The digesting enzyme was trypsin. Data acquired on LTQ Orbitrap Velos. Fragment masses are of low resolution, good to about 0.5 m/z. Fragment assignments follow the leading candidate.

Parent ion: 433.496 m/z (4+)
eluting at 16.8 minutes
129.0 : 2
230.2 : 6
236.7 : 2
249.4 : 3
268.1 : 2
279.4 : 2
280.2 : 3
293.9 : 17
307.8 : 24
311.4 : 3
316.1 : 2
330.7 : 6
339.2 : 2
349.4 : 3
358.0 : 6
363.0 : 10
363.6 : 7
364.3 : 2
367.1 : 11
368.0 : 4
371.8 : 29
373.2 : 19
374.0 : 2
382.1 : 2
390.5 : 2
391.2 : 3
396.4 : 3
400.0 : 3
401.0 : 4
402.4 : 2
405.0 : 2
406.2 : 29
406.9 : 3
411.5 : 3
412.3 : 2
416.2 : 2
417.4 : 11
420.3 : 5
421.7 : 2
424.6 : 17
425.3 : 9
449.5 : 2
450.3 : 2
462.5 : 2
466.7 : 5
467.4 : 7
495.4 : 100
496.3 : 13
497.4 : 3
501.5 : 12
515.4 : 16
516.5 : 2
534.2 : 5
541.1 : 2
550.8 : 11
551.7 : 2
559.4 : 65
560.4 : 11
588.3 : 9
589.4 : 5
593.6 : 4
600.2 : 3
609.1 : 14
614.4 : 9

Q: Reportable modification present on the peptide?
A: Modifications to report: none.

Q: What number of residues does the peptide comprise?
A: 17 residues long.

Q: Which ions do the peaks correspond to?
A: y8²⁺ 417.4, y10²⁺ +GV 495.4, y11²⁺ +Q 559.4, y12²⁺ +V 609.1, y15³⁺ +EGV 501.5, b4 416.2, b5 +V 515.4, b6 +V 614.4, b6²⁺ 307.8, b7²⁺ +Q 371.8, b5+i 516.5

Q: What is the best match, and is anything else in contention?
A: TKEGVVQGVASVAEKTK
Match confidence: 99%

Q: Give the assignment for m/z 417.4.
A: That peak, m/z 417.4, is y8²⁺: the last 8 residues (ASVAEKTK), charge 2+.

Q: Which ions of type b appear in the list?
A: b4, b5, b6 and b7.

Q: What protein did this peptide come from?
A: Beta-synuclein (Sncb, Q63754), residues 44 to 60.

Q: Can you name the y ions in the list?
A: y8, y10, y11, y12 and y15.